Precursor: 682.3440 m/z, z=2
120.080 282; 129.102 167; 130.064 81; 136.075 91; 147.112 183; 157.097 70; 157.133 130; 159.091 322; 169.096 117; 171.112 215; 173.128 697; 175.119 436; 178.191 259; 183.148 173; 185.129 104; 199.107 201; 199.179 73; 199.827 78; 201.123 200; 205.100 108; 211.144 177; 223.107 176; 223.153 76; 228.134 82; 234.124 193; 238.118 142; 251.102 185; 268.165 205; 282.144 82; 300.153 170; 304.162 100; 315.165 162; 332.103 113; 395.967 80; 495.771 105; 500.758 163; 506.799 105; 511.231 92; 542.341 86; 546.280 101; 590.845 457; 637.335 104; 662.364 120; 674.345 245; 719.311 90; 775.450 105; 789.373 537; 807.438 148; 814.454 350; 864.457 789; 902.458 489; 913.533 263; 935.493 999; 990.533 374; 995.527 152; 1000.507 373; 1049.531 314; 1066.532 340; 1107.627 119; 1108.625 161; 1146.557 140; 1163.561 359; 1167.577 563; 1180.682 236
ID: SLNFLDQELER
Estimated probability: 0.99
Modifications: none
Theoretical neutral mass: 1362.6779 Da
Error: -3.3 ppm
Matched intensity: 27%
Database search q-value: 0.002
Source protein: Adenylate cyclase type 9 (ADCY9, O60503)
Position in protein: 751-761
Organism: Homo sapiens
Observed mass: 1362.673 Da
Peptide ends: one end was not made by the enzyme
Ion assignments:
175.119 y1
304.162 y2
546.280 y4
674.345 y5
789.373 y6
902.458 y7
1049.531 y8
1163.561 y9
201.123 b2
315.165 b3
173.128 a2
120.080 imm F

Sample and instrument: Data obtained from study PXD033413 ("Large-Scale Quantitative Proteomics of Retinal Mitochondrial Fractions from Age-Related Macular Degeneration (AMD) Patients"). Taxon: Homo sapiens. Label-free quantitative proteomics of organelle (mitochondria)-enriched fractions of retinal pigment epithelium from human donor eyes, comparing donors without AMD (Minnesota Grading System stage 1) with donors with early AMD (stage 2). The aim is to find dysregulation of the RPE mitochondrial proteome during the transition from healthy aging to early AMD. Experimental condition: material: retinal pigment epithelium, organelle-enriched fraction; clinical group: no AMD (Minnesota Grading System stage 1). The protease used was trypsin. Instrument for these spectra: Orbitrap Fusion Lumos.